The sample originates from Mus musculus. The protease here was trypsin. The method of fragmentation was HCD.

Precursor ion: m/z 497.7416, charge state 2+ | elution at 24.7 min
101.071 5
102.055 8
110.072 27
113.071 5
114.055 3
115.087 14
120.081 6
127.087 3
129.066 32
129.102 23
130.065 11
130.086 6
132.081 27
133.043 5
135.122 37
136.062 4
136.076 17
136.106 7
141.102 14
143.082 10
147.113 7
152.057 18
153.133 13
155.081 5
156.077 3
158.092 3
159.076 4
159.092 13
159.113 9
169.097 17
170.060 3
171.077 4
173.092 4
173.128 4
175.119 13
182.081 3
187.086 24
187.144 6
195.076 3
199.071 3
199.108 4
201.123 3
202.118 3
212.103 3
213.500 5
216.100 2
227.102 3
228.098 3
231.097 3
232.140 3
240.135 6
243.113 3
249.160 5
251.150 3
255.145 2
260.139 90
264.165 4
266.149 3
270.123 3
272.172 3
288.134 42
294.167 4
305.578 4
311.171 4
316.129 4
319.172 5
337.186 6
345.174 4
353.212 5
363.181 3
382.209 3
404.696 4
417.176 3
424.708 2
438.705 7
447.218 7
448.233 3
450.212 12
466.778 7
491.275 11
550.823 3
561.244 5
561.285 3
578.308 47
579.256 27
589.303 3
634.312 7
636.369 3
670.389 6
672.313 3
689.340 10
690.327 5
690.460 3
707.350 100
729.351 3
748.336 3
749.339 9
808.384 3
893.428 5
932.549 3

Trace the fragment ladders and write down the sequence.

Precursor (2+) at m/z 497.7416: neutral mass 993.469 Da.

y series read C-terminus first; origin at water plus a proton (19.018):
y1 147.113: +128.095 = K
y? 491.275: +344.162 = a gap of unknown composition
y? 578.308: +87.033 = S
y? 707.350: +129.042 = E
y? 893.428: +186.078 = W
Beyond the last y ion, up to the whole peptide (MH+): 101.05 = T

In the b series, reading runs from the N-terminus and begins at a proton (1.007):
b2 288.134: +287.127 = tentatively M + R, or T + W, order unknown
b3 417.176: +129.042 = E

Reading, N- to C-terminus: TWES{344.162}K (unresolved stretches are given as masses).

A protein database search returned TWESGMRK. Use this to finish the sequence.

GMR accounts for the 344.162 gap (calc. 344.163).
The peptide's calculated mass is 993.470 Da.

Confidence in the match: very strong
What each peak is:
imm. E	102.055
y1-H2O	129.102
y1-NH3	130.086
y1	147.113
imm. W	159.092
a2	260.139
b2-H2O	270.123
b2	288.134
y6-H2O^2	345.174
b3	417.176
y7-NH3^2	438.705
y7^2	447.218
y4	491.275
y5-NH3	561.285
y5	578.308
y6-H2O	689.340
y6-NH3	690.327
y6	707.350
y7	893.428